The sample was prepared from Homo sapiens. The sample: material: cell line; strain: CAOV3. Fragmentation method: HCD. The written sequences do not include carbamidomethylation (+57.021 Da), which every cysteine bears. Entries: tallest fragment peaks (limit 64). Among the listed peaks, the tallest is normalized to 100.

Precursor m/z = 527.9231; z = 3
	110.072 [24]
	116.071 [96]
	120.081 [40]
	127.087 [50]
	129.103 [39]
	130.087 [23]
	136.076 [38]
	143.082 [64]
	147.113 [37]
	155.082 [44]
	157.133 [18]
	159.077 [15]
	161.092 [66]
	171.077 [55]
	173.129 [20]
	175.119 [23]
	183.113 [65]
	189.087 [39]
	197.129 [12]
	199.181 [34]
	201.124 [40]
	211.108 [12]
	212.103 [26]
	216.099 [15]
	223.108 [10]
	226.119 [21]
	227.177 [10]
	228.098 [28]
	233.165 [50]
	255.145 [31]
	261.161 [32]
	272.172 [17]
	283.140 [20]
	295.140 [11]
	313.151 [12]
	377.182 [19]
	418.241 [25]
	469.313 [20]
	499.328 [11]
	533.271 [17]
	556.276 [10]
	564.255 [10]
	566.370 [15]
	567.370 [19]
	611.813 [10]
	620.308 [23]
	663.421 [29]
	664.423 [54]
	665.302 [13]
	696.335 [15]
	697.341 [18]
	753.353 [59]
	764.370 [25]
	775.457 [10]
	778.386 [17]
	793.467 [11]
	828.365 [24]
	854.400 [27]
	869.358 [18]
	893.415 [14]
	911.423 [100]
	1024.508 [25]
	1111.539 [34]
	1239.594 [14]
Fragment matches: 911.42 = y8+; 161.09 = a2+; 753.35 = y6+; 171.08 = b2-H2O+; 189.09 = b2+; 136.08 = imm(Y); 1111.54 = y10+; 228.10 = b3-H2O+; 854.40 = y7+; 212.10 = internal-GPG; 1024.51 = y9+; 418.24 = y3+; 620.31 = y12++; 226.12 = internal-PGA; 283.14 = internal-GPGA; 377.18 = y6++; 697.34 = y14++; 533.27 = y4+; 696.34 = y5+; 216.10 = internal-GAS; 1239.59 = y12+; 893.42 = y8-H2O+; 313.15 = internal-TGPG; 556.28 = y10++
Best candidate: STGPGASLGTGYDRKD, 99%
Mods: none | Monoisotopic mass: 1580.7431 Da | Backbone bonds with an ion: 10 of 15 | Observed mass: 1580.747 Da | Order taken from the database: S1-T2, G3-P4, G5-A6, R14-D16